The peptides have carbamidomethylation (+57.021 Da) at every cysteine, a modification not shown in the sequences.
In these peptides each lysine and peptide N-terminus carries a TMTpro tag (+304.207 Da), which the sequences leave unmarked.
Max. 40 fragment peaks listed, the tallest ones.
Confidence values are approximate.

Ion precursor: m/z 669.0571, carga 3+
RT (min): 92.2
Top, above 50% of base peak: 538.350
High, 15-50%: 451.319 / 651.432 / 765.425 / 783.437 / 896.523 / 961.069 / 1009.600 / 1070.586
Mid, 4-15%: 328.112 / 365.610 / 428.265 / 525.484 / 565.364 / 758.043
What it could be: {"LFMSLLEDTLSK": "99%"}
Mods: only the fixed ones
Molecular formula: C79[13C]14H155N15[15N]4O26S
Monoisotopic mass: 2004.1462 Da
Error: +1.6 ppm
Matched intensity: 75%
Bond coverage: 7 of 11
Source protein: Ubiquitin carboxyl-terminal hydrolase 48 (USP48, Q86UV5)
Residues: 188-199
Order taken from the database: L1-F2, M3-S4, E7-T9
Ion assignments:
| m/z | ion |
|---|---|
| 451.32 | y1 |
| 538.35 | y2 |
| 565.36 | b2 |
| 651.43 | y3 |
| 765.43 | b4-H2O |
| 783.44 | b4 |
| 896.52 | b5 |
| 1009.60 | b6 |

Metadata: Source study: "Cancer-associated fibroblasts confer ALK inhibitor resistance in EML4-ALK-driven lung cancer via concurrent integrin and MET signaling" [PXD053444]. The specimen is from Homo sapiens. Experimental condition: run type: fraction series; extract: whole proteome (no phospho-enrichment); tmt channels: vehicle (DMSO) or ALK inhibitor (AL1), monoculture or coculture with fibroblasts, 4 replicates each; fraction: 08. Digestion protease: trypsin. Instrument used: Q Exactive.